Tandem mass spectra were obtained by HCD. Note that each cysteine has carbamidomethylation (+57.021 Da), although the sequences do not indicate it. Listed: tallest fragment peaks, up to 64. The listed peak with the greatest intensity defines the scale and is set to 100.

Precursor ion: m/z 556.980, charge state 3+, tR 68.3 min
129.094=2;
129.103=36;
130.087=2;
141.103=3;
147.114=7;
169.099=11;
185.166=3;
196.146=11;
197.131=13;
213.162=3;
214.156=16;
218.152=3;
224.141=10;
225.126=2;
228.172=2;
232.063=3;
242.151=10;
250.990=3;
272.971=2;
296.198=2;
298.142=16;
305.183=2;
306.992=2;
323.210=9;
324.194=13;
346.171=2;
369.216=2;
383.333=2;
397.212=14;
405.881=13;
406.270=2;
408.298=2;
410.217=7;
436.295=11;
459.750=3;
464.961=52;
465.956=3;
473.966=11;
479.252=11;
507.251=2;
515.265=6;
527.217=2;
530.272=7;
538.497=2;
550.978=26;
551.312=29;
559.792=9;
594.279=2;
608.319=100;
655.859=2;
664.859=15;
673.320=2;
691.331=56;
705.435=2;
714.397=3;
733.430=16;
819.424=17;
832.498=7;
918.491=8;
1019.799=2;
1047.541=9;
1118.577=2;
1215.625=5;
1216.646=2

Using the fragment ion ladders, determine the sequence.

Precursor m/z 556.980 at 3+ works out to 1667.918 Da neutral mass.

From the C-terminus, the y series, with water plus one proton (19.018) as its origin:
y1 147.114: +128.096 = K
y2 218.152: +71.038 = A
y3 305.183: +87.031 = S
y5 479.252: +174.069 = a gap consistent with S + S
y6 594.279: +115.027 = D
y7 691.331: +97.052 = P
y8 819.424: +128.093 = K
y9 918.491: +99.067 = V
y10 1047.541: +129.050 = E
y11 1118.577: +71.036 = A
y12 1215.625: +97.048 = P
Subtract the last y ion from the whole peptide (MH+): 453.30 = residues left unassigned

The steps fix [453.30]PAEVKPD[174.069]SAK, where a mass stands for residues that they leave open.

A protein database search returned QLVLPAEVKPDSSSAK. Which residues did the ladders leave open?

453.30 Da is QLVL, whose residues add up to 453.295.
174.069 Da is SS, whose residues add up to 174.064.
The peptide's calculated mass is 1667.909 Da.

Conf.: 99%
Fragment assignments:
  129.103 y1-H2O
  130.087 y1-NH3
  141.103 internal PA-CO
  147.114 y1
  169.099 internal PA
  185.166 internal LV-CO
  213.162 internal LV
  214.156 a2
  218.152 y2
  224.141 b2-H2O
  225.126 b2-NH3
  228.172 internal VK
  242.151 b2
  298.142 internal PAE
  305.183 y3
  323.210 b3-H2O
  324.194 b3-NH3
  346.171 y7++
  397.212 internal PAEV
  410.217 y8++
  436.295 b4-H2O
  459.750 y9++
  479.252 y5
  515.265 y10-H2O++
  550.978 parent-H2O+++
  551.312 parent-NH3+++
  559.792 y11++
  594.279 y6
  608.319 y12++
  655.859 y13-H2O++
  664.859 y13++
  673.320 y7-H2O
  691.331 y7
  714.397 y14++
  733.430 b7-H2O
  819.424 y8
  832.498 b8-H2O
  918.491 y9
  1047.541 y10
  1118.577 y11
  1215.625 y12